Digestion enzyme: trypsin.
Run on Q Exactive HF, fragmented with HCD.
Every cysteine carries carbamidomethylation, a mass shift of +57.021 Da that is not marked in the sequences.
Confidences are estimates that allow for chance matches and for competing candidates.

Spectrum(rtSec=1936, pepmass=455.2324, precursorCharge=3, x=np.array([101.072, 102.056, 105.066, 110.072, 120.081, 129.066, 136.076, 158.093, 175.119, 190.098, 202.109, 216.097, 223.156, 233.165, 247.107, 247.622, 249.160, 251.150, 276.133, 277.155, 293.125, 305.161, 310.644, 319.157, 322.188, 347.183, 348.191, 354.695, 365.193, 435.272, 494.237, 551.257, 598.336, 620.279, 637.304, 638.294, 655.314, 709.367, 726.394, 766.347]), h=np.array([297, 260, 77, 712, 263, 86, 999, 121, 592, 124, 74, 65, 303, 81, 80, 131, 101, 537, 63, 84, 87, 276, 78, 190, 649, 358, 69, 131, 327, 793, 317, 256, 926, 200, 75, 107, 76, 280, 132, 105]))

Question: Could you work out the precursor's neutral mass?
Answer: 1362.675 Da, where the mass equals 3 times (m/z − 1.00728).

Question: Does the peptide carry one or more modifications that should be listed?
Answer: None to report.

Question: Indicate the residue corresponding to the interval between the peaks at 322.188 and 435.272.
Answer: Delta = 113.084; match: leucine or isoleucine (L/I) (residue mass 113.084).

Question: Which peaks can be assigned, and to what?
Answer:
175.119: y1 +R
322.188: y2 +F
435.272: y3 +L
598.336: y4 +Y
726.394: y5 +Q
251.150: b2 +HL
365.193: b3 +N
494.237: b4 +E
247.622: b4^2+
551.257: b5 +G
276.133: b5^2+
638.294: b6 +S
766.347: b7 +Q
158.093: y1-NH3
305.161: y2-NH3
709.367: y5-NH3
347.183: b3-H2O
620.279: b6-H2O
310.644: b6-H2O^2+
223.156: a2
216.097: int. SQ
249.160: int. YL-CO
277.155: int. YL
101.072: Q immonium
102.056: E immonium
110.072: H immonium
120.081: F immonium
136.076: Y immonium

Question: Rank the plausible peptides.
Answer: HLNEGSQYLFR
P(correct): 99%
Other possibilities: none in contention

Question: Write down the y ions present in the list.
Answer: y1, y2, y3, y4 and y5.

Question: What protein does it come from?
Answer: Titin (A0A480SN35), residues 12147 to 12157 (not unique: other genes encoding it, 19).